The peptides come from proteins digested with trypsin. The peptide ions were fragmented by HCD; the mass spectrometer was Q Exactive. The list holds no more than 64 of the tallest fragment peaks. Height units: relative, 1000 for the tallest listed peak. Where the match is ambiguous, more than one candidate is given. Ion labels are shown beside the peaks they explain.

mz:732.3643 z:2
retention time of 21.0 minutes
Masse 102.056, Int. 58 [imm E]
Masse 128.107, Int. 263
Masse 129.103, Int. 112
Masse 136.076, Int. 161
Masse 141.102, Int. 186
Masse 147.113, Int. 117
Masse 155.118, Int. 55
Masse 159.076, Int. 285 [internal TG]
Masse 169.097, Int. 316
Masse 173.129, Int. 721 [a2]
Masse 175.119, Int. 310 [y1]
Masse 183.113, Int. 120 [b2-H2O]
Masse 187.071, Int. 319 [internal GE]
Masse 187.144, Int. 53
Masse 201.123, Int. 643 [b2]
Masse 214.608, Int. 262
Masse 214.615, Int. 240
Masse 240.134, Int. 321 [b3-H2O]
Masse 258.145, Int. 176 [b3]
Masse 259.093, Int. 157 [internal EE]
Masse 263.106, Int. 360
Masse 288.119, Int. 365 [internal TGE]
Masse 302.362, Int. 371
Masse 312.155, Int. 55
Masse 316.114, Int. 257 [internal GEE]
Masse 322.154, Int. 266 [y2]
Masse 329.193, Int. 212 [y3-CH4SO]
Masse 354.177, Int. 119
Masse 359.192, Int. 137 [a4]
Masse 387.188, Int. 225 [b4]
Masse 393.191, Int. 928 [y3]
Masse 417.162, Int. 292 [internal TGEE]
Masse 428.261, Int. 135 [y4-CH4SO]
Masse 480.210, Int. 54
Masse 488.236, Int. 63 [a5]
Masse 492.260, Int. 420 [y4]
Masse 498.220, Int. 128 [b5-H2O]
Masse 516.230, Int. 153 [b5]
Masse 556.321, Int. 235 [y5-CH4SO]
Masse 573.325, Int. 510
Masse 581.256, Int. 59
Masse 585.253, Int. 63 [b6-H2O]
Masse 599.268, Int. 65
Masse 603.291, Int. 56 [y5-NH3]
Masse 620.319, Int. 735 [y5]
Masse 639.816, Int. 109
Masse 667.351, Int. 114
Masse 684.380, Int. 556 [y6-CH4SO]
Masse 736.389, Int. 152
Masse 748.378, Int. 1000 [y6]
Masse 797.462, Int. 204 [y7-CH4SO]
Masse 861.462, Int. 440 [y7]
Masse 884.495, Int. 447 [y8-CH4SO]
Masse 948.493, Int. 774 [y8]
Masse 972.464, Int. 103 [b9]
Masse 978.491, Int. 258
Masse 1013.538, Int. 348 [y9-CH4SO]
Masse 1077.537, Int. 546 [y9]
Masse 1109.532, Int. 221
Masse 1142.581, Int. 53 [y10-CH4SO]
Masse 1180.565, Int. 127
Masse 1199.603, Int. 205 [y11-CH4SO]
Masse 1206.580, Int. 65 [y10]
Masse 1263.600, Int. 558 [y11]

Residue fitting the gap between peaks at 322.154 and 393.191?
Peak-to-peak difference 71.037; matches alanine (A), residue mass 71.037.

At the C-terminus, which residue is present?
Arginine, symbol R.

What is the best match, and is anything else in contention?
VTGEESLQQVAM[Oxidation]R
Reliability: 0.99
Other possibilities: none

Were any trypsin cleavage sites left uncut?
Missed sites: 0.

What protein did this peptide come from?
DNA repair protein RadA (radA, A0A2S6EX36), residues 121 to 133 (shared; other genes: 1).

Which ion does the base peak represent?
The peak at m/z 748.378 is assigned to y6, which represents the last 6 residues (QQVAMR), charge 1+.

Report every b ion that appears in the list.
b2, b3, b4, b5 and b9.